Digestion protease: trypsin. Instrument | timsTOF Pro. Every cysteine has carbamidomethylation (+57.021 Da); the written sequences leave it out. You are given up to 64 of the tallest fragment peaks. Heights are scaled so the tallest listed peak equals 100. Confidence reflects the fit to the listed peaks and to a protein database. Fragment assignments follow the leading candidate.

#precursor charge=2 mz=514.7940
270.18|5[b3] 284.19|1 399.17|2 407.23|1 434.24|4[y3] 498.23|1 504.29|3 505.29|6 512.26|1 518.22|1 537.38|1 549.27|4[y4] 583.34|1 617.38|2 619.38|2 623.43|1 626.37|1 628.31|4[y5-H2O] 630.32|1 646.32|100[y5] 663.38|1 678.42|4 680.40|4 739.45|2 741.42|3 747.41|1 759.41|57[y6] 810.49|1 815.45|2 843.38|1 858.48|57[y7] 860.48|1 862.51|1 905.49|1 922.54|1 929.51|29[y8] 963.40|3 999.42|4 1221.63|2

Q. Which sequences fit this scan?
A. VAVLPDWTK
Probability: 99%
Other contenders: none

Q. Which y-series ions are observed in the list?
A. y3, y4, y5, y6, y7 and y8.

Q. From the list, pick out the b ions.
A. b3.

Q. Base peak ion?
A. m/z 646.32 is assigned as y5, that is, the last 5 residues (PDWTK), charge 1+.

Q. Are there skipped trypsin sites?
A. Missed sites: 0.